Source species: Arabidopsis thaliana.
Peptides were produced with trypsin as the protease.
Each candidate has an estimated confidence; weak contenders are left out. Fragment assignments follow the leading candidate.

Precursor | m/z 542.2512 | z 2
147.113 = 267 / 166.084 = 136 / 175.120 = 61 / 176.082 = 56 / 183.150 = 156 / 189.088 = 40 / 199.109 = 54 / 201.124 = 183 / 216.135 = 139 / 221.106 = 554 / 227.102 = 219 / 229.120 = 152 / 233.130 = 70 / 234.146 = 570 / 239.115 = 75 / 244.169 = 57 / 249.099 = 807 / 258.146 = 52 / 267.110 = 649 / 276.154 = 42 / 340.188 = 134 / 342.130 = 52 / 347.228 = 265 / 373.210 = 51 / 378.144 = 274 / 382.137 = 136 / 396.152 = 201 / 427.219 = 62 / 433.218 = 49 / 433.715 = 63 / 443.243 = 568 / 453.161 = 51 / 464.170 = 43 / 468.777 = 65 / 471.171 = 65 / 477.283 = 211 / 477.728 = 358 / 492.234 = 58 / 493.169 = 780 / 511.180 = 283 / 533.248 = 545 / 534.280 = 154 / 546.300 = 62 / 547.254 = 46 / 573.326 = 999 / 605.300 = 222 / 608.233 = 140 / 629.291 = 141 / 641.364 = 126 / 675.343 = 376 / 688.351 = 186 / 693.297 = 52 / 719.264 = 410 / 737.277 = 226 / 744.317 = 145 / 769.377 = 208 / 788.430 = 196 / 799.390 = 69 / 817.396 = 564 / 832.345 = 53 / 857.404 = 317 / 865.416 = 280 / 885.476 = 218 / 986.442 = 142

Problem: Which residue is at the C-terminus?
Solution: That is lysine (K).

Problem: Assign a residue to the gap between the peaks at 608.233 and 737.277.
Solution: The spacing of 129.044 matches glutamate (E), whose residue mass is 129.043.

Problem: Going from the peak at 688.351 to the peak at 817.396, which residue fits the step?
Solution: The spacing of 129.045 matches glutamate (E), whose residue mass is 129.043.

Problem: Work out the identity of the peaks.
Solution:
- y1 +K, 147.113
- y2 +S, 234.146
- y3 +I, 347.228
- y5 +PE, 573.326
- y6 +D, 688.351
- y7 +E, 817.396
- y8++ +H, 477.728
- b2 +EH, 267.110
- b3 +E, 396.152
- b4 +D, 511.180
- b5 +P, 608.233
- b6 +E, 737.277
- y2-H2O, 216.135
- y7-H2O, 799.390
- b2-H2O, 249.099
- b3-H2O, 378.144
- b4-H2O, 493.169
- b6-H2O, 719.264
- b7-H2O, 832.345
- a2, 239.115
- prec-H2O++, 533.248
- internal PE-CO, 199.109
- internal IS, 201.124
- internal PE, 227.102
- internal PEI, 340.188
- internal EDP, 342.130
- internal HED, 382.137
- internal PEIS, 427.219
- internal EDPE, 471.171

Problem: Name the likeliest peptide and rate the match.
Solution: EHEDPEISK
How sure: firm, 99%

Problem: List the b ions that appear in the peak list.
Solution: b2, b3, b4, b5 and b6.

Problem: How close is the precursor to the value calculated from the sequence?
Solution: Theoretical m/z = 542.2513, thus error = -0.2 ppm.